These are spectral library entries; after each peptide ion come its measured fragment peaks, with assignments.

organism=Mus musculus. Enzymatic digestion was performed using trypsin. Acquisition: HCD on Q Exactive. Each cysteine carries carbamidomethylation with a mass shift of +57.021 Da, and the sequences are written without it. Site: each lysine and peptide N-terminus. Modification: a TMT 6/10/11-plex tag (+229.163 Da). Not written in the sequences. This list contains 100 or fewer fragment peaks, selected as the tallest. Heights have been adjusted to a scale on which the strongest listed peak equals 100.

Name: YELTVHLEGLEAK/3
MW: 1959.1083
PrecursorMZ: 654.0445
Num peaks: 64
110.072 100 immonium H
111.069 1
143.118 2 internal GL-CO
146.060 3
166.061 2
171.113 1 internal GL
174.055 6
175.119 1
176.160 2
178.134 1
188.160 1
209.140 1 internal VH-CO
215.139 2 internal LT
223.155 6 internal HL-CO
230.170 18 tag ion
237.135 1 internal VH
243.134 3 internal EL
251.150 7 internal HL
300.156 3 internal LEG
317.202 1
359.702 3
362.182 4
365.239 1 a1
376.276 16 y1
393.234 4 b1
409.237 1
437.215 1 internal HLEG
447.313 24 y2
455.774 1
464.271 4
472.774 3
477.766 1 b6-H2O++
482.284 2
486.772 17 b6++
494.282 3 a2
522.277 12 b2
543.314 2 b7++
549.361 1
558.345 3 y3-H2O
576.356 14 y3
597.310 1
607.365 2 a3
607.835 2 b8++
635.361 12 b3
636.352 6 b9++
676.424 2
689.439 4 y4
692.379 7
693.449 2
708.412 2 a4
718.397 19 b4-H2O
726.353 1
736.408 35 b4
746.462 14 y5
791.451 3
807.481 4 a5
817.466 18 b5-H2O
835.477 35 b5
857.493 4 y6-H2O
875.504 11 y6
894.493 1
969.438 1
972.533 2 b6
988.587 6 y7
Reliability: firm, 99%

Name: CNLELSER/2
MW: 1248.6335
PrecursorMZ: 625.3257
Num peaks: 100
100.097 3
102.056 13 immonium E
110.072 14
112.087 13 immonium R-NH3
113.072 2
115.087 9
116.071 15
120.081 3
144.066 6
147.113 2
154.061 7
155.081 2
157.108 3 y1-H2O
158.093 26 y1-NH3
158.118 10
162.076 6
172.072 2
173.150 5
175.119 81 y1
175.157 7
183.113 6
186.077 2
186.153 7
188.129 5
188.160 9
189.087 5 internal SE-CO
197.129 2
199.072 3 internal SE-H2O
200.140 3 internal NL-CO
217.082 8 internal SE
224.103 2
226.119 3
227.103 2
228.135 5 internal NL
229.167 3
230.171 100 tag ion
241.082 3
247.197 5
248.181 2
269.125 6
278.175 2
286.658 5
287.135 6 y2-NH3
304.162 6 y2
309.168 5
312.156 2
331.219 4
339.165 9 internal NLE-H2O
343.255 2
356.155 5
357.178 2 internal NLE
358.229 3
359.213 6
362.206 16 a1
365.178 2
374.168 9 y3-NH3
376.276 21
390.201 21 b1
391.194 2 y3
401.271 2
407.227 3
445.263 3
476.250 8 a2
487.251 2 y4-NH3
504.245 34 b2
504.279 27 y4
505.317 2
548.326 2
579.819 2
589.335 15 a3
616.321 6 precursor-H2O++
616.816 8 precursor-NH3++
617.328 28 b3
633.320 2 y5
634.323 2
662.334 2
680.349 3
705.437 2
718.378 9 a4
729.339 2 b4-NH3
732.171 2
745.372 2
746.369 58 b4
785.399 2
786.419 2
843.425 6 y7-NH3
859.455 16 b5
860.454 18 y7
928.473 6 b6-H2O
946.493 10 b6
1004.523 2
1020.480 8
1074.499 2
1075.505 6
1075.606 5
1076.507 6
1091.515 10
1092.516 33
1094.520 27
1097.559 2
Reliability: firm, 99%